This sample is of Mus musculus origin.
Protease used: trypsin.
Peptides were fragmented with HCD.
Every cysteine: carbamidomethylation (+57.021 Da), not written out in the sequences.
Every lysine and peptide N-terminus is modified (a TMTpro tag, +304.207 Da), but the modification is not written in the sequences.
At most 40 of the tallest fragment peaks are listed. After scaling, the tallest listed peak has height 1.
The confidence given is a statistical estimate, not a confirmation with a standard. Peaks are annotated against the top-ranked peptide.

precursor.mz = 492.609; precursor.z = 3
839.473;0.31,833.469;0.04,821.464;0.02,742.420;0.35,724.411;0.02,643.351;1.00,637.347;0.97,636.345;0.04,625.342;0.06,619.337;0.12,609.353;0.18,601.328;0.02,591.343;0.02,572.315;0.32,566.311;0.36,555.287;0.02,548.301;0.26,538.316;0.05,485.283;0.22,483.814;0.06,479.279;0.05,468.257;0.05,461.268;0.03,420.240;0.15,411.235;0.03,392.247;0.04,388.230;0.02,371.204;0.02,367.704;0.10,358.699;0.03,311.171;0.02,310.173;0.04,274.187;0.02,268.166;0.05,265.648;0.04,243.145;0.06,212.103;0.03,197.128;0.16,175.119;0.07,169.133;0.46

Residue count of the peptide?
Peptide length = 12 residues.

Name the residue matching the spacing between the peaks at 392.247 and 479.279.
The residue mass of serine (S) is 87.032, which matches the gap of 87.032.

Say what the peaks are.
175.119 [y1] | 274.187 [y2] | 388.230 [y3] | 485.283 [y4] | 243.145 [y4^2] | 572.315 [y5] | 643.351 [y6] | 742.420 [y7] | 839.473 [y8] | 420.240 [y8^2] | 392.247 [b1] | 479.279 [b2] | 566.311 [b3] | 637.347 [b4] | 833.469 [b6] | 371.204 [y3-NH3] | 468.257 [y4-NH3] | 555.287 [y5-NH3] | 625.342 [y6-H2O] | 724.411 [y7-H2O] | 821.464 [y8-H2O] | 411.235 [y8-H2O^2] | 461.268 [b2-H2O] | 548.301 [b3-H2O] | 619.337 [b4-H2O] | 538.316 [a3] | 609.353 [a4] | 169.133 [int. PV-CO] | 197.128 [int. PV] | 212.103 [int. PN] | 268.166 [int. APV] | 311.171 [int. PNV]

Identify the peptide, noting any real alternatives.
- SSSAPVASPNVR - 99%

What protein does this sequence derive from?
Pyruvate carboxylase, mitochondrial (Pc, Q05920), residues 19 to 30; it is shared, with other genes numbering 1.

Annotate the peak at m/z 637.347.
The peak at m/z 637.347 belongs to b4, i.e. the first 4 residues (SSSA), charge 1+.